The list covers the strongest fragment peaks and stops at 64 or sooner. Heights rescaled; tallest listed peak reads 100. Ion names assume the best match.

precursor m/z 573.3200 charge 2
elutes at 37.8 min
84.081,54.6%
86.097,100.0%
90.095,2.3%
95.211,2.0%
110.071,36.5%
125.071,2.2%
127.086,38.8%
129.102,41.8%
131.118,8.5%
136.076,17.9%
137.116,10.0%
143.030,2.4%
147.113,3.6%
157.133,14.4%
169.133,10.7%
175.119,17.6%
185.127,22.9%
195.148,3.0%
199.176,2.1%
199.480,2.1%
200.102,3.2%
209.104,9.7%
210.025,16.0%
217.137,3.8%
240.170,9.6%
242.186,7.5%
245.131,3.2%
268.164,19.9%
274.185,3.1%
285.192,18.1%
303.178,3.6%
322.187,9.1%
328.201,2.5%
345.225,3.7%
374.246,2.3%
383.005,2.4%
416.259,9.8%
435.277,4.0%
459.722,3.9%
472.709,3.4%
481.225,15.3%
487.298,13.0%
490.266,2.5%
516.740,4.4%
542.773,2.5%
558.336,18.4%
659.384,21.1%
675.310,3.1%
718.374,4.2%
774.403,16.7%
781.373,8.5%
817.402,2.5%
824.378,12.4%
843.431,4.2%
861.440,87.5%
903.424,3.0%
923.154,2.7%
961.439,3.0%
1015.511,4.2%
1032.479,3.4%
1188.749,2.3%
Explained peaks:
- Imm-K-17, 84.081
- Imm-L/I, 86.097
- a1, 129.102
- y1, 175.119
- b2-17, 268.164
- y2, 274.185
- b2, 285.192
- y3-17, 328.201
- y3, 345.225
- y4, 416.259
- y5, 487.298
- y6, 558.336
- y7, 659.384
- y8, 774.403
- y9-18, 843.431
- y9, 861.440
Top candidate: (carb)-LKSDTAAAAVR
Est. probability: 95%
Mods: carbamylation on the N-terminus; Molecular formula: C47H84N16O17; Precursor error: +4.7 ppm; Bond coverage: 9 of 10; From protein: Ubiquitin-like modifier-activating enzyme 1 (UBA1, P22314); Species: Homo sapiens; Observed mass: 1144.625 Da; Order taken from the database: L1-K2

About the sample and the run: In terms of species, the sample is from Homo sapiens. The sample: material: cultured cells; fraction: HILIC fraction 11. The proteins underwent trypsin digestion. Fragmentation was carried out by HCD.